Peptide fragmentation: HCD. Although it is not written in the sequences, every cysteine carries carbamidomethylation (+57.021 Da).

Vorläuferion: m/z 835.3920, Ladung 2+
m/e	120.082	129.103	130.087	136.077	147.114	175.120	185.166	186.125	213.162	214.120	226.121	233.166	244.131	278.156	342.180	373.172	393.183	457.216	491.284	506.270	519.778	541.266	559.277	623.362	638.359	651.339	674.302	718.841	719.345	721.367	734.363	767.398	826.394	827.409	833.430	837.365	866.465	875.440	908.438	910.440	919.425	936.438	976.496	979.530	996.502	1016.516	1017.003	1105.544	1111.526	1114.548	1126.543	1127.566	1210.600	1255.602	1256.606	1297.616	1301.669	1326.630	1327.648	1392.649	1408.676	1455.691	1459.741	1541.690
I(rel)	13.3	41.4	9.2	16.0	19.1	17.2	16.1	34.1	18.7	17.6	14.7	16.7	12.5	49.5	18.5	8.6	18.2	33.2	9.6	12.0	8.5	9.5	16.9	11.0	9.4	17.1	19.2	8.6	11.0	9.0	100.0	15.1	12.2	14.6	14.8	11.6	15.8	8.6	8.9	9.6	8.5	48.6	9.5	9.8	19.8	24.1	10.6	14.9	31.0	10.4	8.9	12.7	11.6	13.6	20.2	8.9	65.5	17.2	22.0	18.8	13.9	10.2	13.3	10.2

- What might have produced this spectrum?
  KDESVDYVPMLDMK [0.90]

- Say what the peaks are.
  y1 147.114
y2 278.156
y3 393.183
y4 506.270
y6 734.363
y7 833.430
y8 996.502
y9 1111.526
y10 1210.600
y11 1297.616
y13 1541.690
b2 244.131
b3 373.172
b5 559.277
b6 674.302
b7 837.365
b8 936.438
b12 1392.649
y1-H2O 129.103
y1-NH3 130.087
y12-H2O 1408.676
b2-H2O 226.121
b5-H2O 541.266
a8 908.438
parent-H2O 2+ 826.394
int PMLD 457.216
immonium Y 136.077

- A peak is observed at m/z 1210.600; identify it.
  The peak at m/z 1210.600 comes from y10, that is, the last 10 residues (VDYVPMLDMK), charge 1+.

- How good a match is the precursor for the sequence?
  With a calculated m/z of 835.3942, the error comes to -2.7 ppm.

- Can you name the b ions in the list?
  b2, b3, b5, b6, b7, b8 and b12.